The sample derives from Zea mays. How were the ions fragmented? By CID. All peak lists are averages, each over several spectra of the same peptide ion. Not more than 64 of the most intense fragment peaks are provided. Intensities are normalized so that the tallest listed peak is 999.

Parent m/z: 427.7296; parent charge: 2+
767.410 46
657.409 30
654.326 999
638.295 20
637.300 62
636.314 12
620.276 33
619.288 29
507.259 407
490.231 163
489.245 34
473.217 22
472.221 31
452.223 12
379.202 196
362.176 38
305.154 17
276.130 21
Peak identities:
379.202 y3 +GFR
507.259 y4 +Q
654.326 y5 +F
767.410 y6 +L
305.154 y2-17
362.176 y3-17
490.231 y4-17
637.300 y5-17
276.130 internal-FQ
638.295 y5-17 isotope
Hits:
  SLFQGFR [confident]
Modifications: none
Formula: C40H59N11O10
Backbone bonds with an ion: 4 of 6